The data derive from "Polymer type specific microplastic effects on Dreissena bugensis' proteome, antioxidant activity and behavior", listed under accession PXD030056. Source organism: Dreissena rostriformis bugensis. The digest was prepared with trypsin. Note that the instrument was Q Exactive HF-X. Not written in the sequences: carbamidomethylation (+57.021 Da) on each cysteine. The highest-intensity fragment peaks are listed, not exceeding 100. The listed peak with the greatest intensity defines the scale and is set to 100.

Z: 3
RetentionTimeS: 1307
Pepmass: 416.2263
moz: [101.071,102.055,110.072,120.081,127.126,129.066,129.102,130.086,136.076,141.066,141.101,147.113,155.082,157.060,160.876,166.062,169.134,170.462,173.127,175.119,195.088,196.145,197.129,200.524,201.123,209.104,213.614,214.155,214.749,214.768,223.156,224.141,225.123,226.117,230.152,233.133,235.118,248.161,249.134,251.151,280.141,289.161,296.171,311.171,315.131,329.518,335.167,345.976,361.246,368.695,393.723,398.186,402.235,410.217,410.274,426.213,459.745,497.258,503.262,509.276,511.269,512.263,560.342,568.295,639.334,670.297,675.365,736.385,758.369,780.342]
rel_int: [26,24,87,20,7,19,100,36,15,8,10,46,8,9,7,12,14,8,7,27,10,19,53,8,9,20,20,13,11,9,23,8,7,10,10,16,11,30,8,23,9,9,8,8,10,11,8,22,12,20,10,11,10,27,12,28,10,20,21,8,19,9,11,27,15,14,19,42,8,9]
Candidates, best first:
1) QLSDKDAQLTK: very strong
Modifications: none
Error: +0.5 ppm
Backbone bonds with an ion: 9 of 10
Source protein: Uncharacterized protein (DPMN_088340, A0A9D4QX75)
Protein positions: 565-575
Order not fixed by the main ion series: Q1-L2
Fragment annotation: 101.07 (a1) | 129.10 (y1-18) | 130.09 (y1-17) | 147.11 (y1) | 214.16 (a2) | 224.14 (b2-18) | 225.12 (b2-17) | 230.15 (y2-18) | 248.16 (y2) | 311.17 (b3-18) | 315.13 (internal DAQ) | 335.17 (b6-18^2+) | 361.25 (y3) | 393.72 (y7-17^2+) | 402.24 (y7^2+) | 410.22 (prec-18^3+) | 459.75 (y8^2+) | 503.26 (y9^2+) | 560.34 (y5) | 670.30 (b6-17) | 675.37 (y6) | 758.37 (b7)